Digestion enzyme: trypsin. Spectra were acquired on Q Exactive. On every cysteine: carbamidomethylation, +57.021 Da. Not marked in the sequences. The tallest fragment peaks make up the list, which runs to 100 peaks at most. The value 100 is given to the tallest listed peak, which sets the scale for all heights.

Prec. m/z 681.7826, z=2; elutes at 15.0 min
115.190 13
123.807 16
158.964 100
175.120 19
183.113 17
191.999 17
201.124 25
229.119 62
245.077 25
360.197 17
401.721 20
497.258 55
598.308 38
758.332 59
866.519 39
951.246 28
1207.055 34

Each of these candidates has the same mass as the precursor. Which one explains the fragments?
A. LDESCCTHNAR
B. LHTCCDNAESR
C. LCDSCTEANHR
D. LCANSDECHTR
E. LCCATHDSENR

A: LDESCCTHNAR.

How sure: 0.99
What each peak is:
b2: 229.119
y6: 758.332
y4: 497.258
y5: 598.308
internal-DE: 245.077
a2: 201.124
y1: 175.120
y3: 360.197